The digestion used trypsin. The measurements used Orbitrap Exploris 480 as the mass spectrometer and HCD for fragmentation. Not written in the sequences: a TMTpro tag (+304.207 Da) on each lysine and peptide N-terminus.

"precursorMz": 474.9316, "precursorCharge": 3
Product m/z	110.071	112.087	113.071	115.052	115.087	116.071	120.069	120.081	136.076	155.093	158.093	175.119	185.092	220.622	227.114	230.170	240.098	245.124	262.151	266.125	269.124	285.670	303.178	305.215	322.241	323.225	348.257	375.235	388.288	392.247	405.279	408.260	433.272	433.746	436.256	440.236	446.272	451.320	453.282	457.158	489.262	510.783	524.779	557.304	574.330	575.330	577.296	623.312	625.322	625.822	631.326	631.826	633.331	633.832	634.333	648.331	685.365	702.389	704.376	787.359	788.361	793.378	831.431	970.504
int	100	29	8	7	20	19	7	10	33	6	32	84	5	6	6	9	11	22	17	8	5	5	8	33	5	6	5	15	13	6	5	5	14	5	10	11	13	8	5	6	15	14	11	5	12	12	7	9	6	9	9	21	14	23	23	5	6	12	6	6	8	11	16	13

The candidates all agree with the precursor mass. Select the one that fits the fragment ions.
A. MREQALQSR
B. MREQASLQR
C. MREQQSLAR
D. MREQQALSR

D

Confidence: high, 99%
Explained peaks: [(112.09, "imm R-NH3"), (158.09, "y1-NH3"), (175.12, "y1"), (245.12, "y2-NH3"), (262.15, "y2"), (305.22, "intact tag"), (375.24, "y3"), (408.26, "a1"), (436.26, "b1"), (446.27, "y4"), (489.26, "b5(2+)"), (524.78, "b6(2+)"), (557.30, "y5-NH3"), (574.33, "y5"), (575.33, "b2-NH3"), (685.37, "y6-NH3"), (702.39, "y6"), (704.38, "b3-NH3"), (831.43, "y7"), (970.50, "y8-NH3")]